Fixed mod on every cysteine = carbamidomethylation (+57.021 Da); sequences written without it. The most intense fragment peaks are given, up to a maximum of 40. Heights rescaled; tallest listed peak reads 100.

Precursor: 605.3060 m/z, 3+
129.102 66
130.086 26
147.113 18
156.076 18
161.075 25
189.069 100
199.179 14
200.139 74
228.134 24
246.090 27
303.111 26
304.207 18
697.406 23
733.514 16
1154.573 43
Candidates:
1) MGMNIINDDITGRVHK (fairly high)
Modified residues: none
Chemical formula: C75H128N24O24S2
Monoisotopic mass: 1812.8975 Da
Matched intensity: 87%
Backbone bonds with an ion: 4 of 15
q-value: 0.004
Observed mass: 1812.896 Da
Ions assigned: 189.069 (b2), 200.139 (NI-CO internal), 129.102 (y1-H2O), 1154.573 (y10), 246.090 (MN internal), 303.111 (GMN internal), 130.086 (y1-NH3), 161.075 (a2), 228.134 (NI internal), 697.406 (y6), 147.113 (y1)

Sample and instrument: The peptides come from proteins digested with trypsin. Instrument | Q Exactive.